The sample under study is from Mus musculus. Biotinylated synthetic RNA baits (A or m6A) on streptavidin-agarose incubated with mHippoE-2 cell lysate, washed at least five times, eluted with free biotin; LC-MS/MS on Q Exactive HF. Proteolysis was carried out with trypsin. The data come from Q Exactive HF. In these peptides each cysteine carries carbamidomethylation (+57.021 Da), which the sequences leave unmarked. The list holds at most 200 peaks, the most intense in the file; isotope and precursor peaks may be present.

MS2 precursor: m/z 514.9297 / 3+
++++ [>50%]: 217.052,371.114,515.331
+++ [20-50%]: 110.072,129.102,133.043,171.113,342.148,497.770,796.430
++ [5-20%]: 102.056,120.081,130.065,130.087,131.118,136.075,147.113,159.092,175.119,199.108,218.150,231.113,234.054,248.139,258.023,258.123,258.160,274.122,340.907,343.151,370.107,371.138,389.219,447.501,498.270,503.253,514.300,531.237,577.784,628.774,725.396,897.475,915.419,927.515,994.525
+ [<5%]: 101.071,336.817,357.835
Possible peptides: {"QFLCPTAEQHLAK": "almost certain"}
Monoisotopic mass: 1541.7660 Da
Matched intensity: 35%
Cleavages seen: 7 of 12
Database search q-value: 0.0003
Protein match: Codanin-1 (Cdan1, Q8CC12)
Residues: 1080-1092
Fragment annotation:
| m/z | ion |
|---|---|
| 101.071 | a1 |
| 102.056 | imm E |
| 110.072 | imm H |
| 120.081 | imm F |
| 129.102 | y1-H2O |
| 130.087 | y1-NH3 |
| 133.043 | imm C(cam) |
| 147.113 | y1 |
| 218.150 | y2 |
| 248.139 | a2 |
| 258.123 | b2-H2O |
| 389.219 | b3 |
| 497.770 | y9 2+ |
| 498.270 | y9 2+ isotope |
| 531.237 | b4-H2O |
| 577.784 | y10 2+ |
| 725.396 | y6 |
| 796.430 | y7 |
| 897.475 | y8 |
| 994.525 | y9 |